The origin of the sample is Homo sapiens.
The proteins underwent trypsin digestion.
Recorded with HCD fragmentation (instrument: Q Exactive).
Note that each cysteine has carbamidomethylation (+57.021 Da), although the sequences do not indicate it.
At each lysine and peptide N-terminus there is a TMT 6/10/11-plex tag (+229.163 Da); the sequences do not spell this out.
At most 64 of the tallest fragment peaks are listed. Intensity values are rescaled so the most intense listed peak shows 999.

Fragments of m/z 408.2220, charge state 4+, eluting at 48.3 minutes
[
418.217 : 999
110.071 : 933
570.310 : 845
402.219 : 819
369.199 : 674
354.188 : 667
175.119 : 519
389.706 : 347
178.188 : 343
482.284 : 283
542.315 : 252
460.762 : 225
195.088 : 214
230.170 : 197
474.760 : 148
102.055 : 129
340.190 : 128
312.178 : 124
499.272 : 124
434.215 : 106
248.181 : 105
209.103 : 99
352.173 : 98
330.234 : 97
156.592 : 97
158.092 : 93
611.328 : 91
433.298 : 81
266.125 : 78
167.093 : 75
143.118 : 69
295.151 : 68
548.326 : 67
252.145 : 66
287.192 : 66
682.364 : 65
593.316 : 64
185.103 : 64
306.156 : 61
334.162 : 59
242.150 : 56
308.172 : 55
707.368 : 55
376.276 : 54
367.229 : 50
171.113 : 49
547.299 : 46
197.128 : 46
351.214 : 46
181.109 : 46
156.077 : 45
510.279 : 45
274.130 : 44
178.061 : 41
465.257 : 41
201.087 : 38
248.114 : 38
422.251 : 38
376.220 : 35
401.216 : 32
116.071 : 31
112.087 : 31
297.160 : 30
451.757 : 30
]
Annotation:
175.119,y1
312.178,y2
156.592,y2²⁺
369.199,y3
185.103,y3²⁺
482.284,y4
611.328,y5
682.364,y6
287.192,b1
402.219,b2
499.272,b3
570.310,b4
707.368,b5
354.188,b5²⁺
389.706,b6²⁺
418.217,b7²⁺
474.760,b8²⁺
510.279,b9²⁺
158.092,y1-NH3
295.151,y2-NH3
352.173,y3-NH3
465.257,y4-NH3
593.316,y5-H2O
297.160,y5-H2O²⁺
542.315,a4
143.118,internal-GL-CO
167.093,internal-GH-CO
171.113,internal-GL
181.109,internal-AH-CO
195.088,internal-GH
201.087,internal-AE
209.103,internal-AH
242.150,internal-AGL
266.125,internal-HAG
306.156,internal-PAH
308.172,internal-LGH
434.215,internal-PAHAG
547.299,internal-PAHAGL
102.055,E immonium
110.071,H immonium
112.087,R-NH3 immonium
230.170,intact tag
Peptide: GDPAHAGLAELGHR, probability 99%
Elemental formula: C67[13C]4H113N22[15N]O21; Calculated mass: 1628.8586 Da; Precursor mass error: +0.2 ppm; Share of listed intensity explained: 84%; Backbone bonds with an ion: 13 of 13; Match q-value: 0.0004; Species: Homo sapiens; Precursor neutral mass: 1628.859 Da; Order taken from the database: none